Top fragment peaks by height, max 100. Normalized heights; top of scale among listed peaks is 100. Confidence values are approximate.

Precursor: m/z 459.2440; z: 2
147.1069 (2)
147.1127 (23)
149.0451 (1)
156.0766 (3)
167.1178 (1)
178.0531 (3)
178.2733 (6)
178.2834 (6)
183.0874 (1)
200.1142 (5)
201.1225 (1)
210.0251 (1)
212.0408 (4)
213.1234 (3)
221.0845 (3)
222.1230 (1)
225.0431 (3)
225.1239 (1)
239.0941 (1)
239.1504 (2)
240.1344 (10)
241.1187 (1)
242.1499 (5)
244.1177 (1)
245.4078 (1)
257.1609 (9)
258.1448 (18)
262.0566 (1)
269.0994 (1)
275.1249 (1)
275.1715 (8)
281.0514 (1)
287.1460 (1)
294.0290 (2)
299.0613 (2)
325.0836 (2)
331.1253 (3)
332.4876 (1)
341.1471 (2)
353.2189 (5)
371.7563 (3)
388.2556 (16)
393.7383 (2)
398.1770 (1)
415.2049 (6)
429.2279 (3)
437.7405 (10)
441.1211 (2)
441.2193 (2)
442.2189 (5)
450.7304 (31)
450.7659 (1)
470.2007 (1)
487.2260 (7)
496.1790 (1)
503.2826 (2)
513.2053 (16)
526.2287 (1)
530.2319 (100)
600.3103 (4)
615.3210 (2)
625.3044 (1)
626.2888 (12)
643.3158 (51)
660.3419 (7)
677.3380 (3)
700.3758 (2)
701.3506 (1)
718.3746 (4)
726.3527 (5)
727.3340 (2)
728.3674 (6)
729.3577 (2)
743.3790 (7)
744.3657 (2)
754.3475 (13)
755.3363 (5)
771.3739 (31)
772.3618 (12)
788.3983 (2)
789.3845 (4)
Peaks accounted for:
147.1127,y1
275.1715,y2
388.2556,y3
503.2826,y4
718.3746,y6
200.1142,b1
287.1460,b2
415.2049,b3
530.2319,b4
643.3158,b5
771.3739,b6
257.1609,y2-H2O
258.1448,y2-NH3
701.3506,y6-NH3
398.1770,b3-NH3
513.2053,b4-NH3
625.3044,b5-H2O
626.2888,b5-NH3
754.3475,b6-NH3
615.3210,a5
743.3790,a6
450.7304,precursor-NH3^2
242.1499,LQ internal
331.1253,SQD internal
Candidate peptides: {"(+43.01)-RSQDLQK": "90%"}
PTMs: carbamylation on the N-terminus
Calculated monoisotopic mass: 916.4726 Da
Bond coverage: 6 of 6
Neutral mass: 916.473 Da
Residues the ladder does not order: none

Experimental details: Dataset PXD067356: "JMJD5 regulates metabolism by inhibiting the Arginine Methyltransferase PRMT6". Species listed for the study: Homo sapiens and Mus musculus. Sample conditions: genotype: JMJD5 wild type. Protease for the digest: trypsin. The instrument was Orbitrap Fusion Lumos, and the fragmentation method was HCD.